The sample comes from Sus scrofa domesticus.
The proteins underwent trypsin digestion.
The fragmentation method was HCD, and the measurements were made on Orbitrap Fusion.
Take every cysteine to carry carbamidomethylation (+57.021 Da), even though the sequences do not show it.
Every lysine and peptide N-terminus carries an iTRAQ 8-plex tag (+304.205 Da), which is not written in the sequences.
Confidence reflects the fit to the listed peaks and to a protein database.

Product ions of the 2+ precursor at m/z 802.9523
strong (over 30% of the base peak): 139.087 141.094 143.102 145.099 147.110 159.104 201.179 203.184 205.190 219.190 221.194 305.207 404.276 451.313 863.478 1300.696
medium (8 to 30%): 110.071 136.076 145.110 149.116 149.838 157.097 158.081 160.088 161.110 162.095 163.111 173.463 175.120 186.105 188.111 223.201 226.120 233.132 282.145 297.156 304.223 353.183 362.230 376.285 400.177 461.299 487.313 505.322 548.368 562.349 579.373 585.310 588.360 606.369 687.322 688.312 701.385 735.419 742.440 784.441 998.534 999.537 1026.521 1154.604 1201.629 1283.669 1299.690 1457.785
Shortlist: {"VTTEQYQK": "99%"}
Chemical formula: C57[13C]14H117N17[15N]2O22
Monoisotopic mass: 1603.9031 Da
Mass error: -8.1 ppm
Matched intensity: 27%
Backbone bonds with an ion: 7 of 7
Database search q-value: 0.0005
Residues the ladder does not order: none
Peak labels:
mz,ion
136.076,Imm-Y
376.285,a1
404.276,b1
451.313,y1
487.313,b2-H2O
505.322,b2
562.349,y2-NH3
579.373,y2
588.360,b3-H2O
606.369,b3
735.419,b4
742.440,y3
863.478,b5
998.534,a6
999.537,y5
1026.521,b6
1154.604,b7
1201.629,y7